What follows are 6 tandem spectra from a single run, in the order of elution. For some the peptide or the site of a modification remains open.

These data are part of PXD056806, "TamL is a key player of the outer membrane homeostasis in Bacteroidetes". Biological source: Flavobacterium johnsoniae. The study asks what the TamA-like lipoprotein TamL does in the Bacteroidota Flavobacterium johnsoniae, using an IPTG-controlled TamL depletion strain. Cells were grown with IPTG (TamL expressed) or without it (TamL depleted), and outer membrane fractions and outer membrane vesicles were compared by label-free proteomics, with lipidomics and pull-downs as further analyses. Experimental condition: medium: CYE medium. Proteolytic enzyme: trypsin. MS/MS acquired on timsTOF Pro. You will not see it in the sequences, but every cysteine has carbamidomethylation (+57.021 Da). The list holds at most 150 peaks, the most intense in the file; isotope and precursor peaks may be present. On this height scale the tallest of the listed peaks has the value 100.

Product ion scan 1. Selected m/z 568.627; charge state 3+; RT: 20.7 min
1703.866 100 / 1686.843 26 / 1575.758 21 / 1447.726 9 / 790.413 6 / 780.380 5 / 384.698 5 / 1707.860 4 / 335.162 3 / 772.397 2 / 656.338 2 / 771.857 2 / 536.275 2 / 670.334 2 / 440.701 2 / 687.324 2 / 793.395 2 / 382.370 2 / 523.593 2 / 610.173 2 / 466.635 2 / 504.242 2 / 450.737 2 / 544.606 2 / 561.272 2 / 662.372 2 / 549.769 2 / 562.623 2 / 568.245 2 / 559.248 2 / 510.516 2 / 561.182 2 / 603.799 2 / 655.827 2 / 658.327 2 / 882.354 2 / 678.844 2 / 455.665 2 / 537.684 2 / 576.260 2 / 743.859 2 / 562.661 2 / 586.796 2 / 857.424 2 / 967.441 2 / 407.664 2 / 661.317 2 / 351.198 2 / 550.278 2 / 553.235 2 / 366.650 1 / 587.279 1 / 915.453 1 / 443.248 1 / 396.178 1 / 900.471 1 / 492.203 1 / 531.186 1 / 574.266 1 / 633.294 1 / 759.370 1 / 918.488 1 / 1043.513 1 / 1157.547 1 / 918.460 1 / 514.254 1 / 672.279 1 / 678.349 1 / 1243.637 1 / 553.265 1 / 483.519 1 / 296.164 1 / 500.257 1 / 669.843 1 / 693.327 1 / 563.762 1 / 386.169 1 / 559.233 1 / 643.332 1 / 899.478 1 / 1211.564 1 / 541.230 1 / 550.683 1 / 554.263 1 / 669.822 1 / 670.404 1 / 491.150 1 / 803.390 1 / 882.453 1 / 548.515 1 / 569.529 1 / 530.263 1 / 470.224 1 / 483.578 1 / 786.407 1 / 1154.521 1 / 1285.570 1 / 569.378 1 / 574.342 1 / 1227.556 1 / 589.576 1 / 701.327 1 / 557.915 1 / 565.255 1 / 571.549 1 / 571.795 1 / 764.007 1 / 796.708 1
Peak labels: 790.413 -> y7 | 918.460 -> y8 | 1575.758 -> y14 | 559.233 -> b5 | 687.324 -> b6 | 786.407 -> b7 | 1043.513 -> b9 | 678.349 -> b12^2+ | 743.859 -> b13^2+ | 772.397 -> y7-H2O | 900.471 -> y8-H2O | 450.737 -> y8-H2O^2+ | 500.257 -> y9-H2O^2+ | 1243.637 -> y11-NH3 | 541.230 -> b5-H2O | 335.162 -> b6-H2O^2+ | 384.698 -> b7-H2O^2+ | 1154.521 -> b10-NH3 | 669.843 -> b12-NH3^2+ | 562.623 -> prec-H2O^3+
Best match: KEGEDKVQEQIAMAK (confidence 99%)
Molecular formula: C71H122N20O26S; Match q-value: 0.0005; Observed mass: 1702.859 Da

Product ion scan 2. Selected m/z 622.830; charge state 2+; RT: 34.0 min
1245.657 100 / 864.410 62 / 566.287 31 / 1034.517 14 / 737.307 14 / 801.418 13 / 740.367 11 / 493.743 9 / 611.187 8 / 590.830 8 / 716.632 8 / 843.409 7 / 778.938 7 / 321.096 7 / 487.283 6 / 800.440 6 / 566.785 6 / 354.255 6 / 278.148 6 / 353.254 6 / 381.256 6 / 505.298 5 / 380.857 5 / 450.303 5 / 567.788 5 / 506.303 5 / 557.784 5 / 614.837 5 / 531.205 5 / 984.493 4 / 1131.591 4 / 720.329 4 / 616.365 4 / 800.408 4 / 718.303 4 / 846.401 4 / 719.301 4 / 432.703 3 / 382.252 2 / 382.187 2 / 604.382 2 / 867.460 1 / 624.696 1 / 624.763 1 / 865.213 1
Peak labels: 505.298 -> y4 | 864.410 -> y7 | 432.703 -> y7^2+ | 1034.517 -> y9 | 1131.591 -> y10 | 566.287 -> y10^2+ | 381.256 -> b4 | 740.367 -> b7 | 487.283 -> y4-H2O | 846.401 -> y7-H2O | 557.784 -> y10-NH3^2+ | 353.254 -> a4 | 590.830 -> prec-CH4SO^2+ | 718.303 -> internal-PM[+15.9949]DETK | 566.785 -> y10^2+ isotope
Best match: LPGIPM[+15.9949]DETKK (confidence 90%)
Molecular formula: C54H93N13O18S; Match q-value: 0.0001; Observed mass: 1243.645 Da

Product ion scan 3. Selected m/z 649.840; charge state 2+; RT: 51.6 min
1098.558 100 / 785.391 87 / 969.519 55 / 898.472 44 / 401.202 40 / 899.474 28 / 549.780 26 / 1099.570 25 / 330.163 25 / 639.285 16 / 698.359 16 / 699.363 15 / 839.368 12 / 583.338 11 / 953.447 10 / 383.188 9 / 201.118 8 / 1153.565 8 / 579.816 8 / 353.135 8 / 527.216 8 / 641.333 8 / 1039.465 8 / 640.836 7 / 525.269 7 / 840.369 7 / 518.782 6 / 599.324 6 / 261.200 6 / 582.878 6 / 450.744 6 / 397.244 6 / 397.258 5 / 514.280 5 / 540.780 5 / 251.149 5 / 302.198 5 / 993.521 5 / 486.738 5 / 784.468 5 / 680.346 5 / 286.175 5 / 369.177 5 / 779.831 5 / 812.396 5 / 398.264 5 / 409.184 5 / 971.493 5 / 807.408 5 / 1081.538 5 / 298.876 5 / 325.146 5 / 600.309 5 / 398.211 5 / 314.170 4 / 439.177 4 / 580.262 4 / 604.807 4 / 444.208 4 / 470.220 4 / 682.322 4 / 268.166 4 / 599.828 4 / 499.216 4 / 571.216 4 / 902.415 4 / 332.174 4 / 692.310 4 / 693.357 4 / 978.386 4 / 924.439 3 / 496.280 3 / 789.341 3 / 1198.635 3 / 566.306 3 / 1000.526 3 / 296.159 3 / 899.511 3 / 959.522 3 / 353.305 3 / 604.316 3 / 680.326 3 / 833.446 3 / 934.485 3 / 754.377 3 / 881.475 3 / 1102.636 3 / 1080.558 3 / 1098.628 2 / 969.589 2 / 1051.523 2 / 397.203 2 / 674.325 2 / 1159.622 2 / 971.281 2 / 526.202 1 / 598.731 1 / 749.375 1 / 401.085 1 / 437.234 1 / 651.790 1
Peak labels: 397.258 -> y3 | 583.338 -> y4 | 698.359 -> y5 | 785.391 -> y6 | 898.472 -> y7 | 969.519 -> y8 | 1098.558 -> y9 | 549.780 -> y9^2+ | 599.324 -> y10^2+ | 330.163 -> b3 | 401.202 -> b4 | 514.280 -> b5 | 902.415 -> b8 | 1039.465 -> b9 | 566.306 -> y4-NH3 | 680.346 -> y5-H2O | 1080.558 -> y9-H2O | 1081.538 -> y9-NH3 | 540.780 -> y9-H2O^2+ | 383.188 -> b4-H2O | 496.280 -> b5-H2O | 640.836 -> prec-H2O^2+ | 641.333 -> prec-NH3^2+ | 251.149 -> internal-HI | 296.159 -> internal-EAI-H2O | 314.170 -> internal-EAI | 526.202 -> internal-SDWH | 599.828 -> y10^2+ isotope | 899.474 -> y7 isotope | 1099.570 -> y9 isotope
Best match: TVEAISDWHIK (confidence 99%)
Molecular formula: C59H91N15O18; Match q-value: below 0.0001; Observed mass: 1297.665 Da

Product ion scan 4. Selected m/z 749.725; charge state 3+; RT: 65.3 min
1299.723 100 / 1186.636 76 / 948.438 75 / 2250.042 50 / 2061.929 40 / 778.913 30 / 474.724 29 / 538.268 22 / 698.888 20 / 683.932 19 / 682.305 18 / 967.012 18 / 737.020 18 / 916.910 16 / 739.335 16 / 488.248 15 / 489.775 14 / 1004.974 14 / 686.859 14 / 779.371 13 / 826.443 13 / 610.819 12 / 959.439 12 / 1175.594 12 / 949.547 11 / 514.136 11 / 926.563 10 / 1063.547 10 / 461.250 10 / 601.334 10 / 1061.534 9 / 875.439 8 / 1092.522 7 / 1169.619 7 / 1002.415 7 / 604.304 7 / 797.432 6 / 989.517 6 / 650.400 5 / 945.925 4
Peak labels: 948.438 -> y8 | 474.724 -> y8^2+ | 1061.534 -> y9 | 1186.636 -> b10 | 1299.723 -> b11 | 698.888 -> b12^2+ | 1169.619 -> b10-NH3 | 488.248 -> internal-PNYI | 601.334 -> internal-PNYII
Best match: KRPSMVPNYIIPSESEMLR (confidence 60%)
Observed mass: 2246.153 Da

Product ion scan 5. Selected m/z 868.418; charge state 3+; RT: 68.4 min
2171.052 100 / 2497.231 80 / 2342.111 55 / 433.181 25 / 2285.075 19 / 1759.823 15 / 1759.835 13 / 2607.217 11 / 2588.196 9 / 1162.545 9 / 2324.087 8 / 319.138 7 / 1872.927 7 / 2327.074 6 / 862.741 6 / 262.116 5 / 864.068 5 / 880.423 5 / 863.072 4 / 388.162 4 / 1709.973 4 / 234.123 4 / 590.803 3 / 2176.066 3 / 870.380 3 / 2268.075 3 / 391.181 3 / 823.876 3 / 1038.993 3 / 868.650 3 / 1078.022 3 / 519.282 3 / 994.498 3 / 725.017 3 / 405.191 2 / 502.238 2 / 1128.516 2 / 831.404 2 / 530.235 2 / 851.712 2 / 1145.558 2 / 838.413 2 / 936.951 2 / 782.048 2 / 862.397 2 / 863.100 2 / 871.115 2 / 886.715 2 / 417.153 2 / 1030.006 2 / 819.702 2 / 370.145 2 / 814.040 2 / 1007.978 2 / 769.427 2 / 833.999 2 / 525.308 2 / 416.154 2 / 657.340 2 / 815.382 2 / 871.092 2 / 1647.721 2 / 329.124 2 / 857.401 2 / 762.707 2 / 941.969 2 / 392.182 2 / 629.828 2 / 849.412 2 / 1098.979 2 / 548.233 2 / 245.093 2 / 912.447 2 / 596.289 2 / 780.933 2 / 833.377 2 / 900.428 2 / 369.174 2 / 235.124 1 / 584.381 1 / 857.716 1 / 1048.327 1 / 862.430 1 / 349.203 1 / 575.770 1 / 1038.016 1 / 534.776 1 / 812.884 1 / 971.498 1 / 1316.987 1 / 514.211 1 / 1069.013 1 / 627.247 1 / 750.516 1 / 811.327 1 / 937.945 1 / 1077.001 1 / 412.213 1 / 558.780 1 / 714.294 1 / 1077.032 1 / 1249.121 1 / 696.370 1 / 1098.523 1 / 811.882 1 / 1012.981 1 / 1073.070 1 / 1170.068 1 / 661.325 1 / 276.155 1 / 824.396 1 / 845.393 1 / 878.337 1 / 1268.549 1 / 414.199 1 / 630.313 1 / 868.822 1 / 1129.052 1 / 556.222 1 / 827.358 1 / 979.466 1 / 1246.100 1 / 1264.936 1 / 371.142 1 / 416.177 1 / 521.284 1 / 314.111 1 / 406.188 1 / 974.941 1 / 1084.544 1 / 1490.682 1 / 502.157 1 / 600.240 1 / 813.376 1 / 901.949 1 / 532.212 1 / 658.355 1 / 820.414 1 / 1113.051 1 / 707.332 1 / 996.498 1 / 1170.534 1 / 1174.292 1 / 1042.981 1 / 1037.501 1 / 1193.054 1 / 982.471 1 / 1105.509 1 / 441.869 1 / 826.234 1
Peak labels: 276.155 -> y2 | 391.181 -> y3 | 519.282 -> y4 | 769.427 -> y6 | 629.828 -> y10^2+ | 823.876 -> y14^2+ | 1759.835 -> y15 | 880.423 -> y15^2+ | 1872.927 -> y16 | 936.951 -> y16^2+ | 1037.501 -> y18^2+ | 2171.052 -> y19 | 2285.075 -> y20 | 2342.111 -> y21 | 262.116 -> b2 | 319.138 -> b3 | 433.181 -> b4 | 530.235 -> b5 | 1042.981 -> b19^2+ | 1077.032 -> y19-H2O^2+ | 2268.075 -> y20-NH3 | 2324.087 -> y21-H2O | 1162.545 -> y21-H2O^2+ | 245.093 -> b2-NH3 | 416.154 -> b4-NH3 | 600.240 -> b6-NH3 | 714.294 -> b7-NH3 | 827.358 -> b8-NH3 | 996.498 -> b10-H2O | 1098.523 -> b11-NH3 | 234.123 -> a2 | 502.238 -> a5 | 862.397 -> prec-H2O^3+ | 862.741 -> prec-NH3^3+ | 392.182 -> y3 isotope | 863.072 -> prec-NH3^3+ isotope
Best match: NFGNPSNIIGTDDMMLNLHKDEK (confidence 99%)
Molecular formula: C110H175N31O38S2; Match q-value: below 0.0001; Observed mass: 2602.232 Da

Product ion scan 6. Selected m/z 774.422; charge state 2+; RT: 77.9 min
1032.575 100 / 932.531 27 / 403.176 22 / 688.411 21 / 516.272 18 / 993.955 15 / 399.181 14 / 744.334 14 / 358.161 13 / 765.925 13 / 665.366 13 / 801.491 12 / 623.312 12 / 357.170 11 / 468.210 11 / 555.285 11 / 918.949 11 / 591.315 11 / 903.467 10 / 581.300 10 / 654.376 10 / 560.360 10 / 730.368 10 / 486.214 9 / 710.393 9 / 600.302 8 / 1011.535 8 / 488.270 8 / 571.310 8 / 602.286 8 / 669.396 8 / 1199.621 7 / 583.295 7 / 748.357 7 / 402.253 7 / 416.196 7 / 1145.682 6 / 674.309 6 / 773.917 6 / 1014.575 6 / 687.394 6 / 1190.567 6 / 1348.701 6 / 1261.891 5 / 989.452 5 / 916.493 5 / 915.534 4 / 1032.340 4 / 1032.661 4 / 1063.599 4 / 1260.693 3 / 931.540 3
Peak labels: 687.394 -> y6 | 931.540 -> y8 | 1032.575 -> y9 | 1145.682 -> y10 | 1260.693 -> y11 | 403.176 -> b4 | 516.272 -> b5 | 748.357 -> b7 | 669.396 -> y6-H2O | 1014.575 -> y9-H2O | 665.366 -> y12-H2O^2+ | 488.270 -> a5 | 765.925 -> prec-NH3^2+
Best match: SLSDLTMLQEALVK (confidence 90%)
Molecular formula: C67H118N16O23S; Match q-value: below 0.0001; Observed mass: 1546.829 Da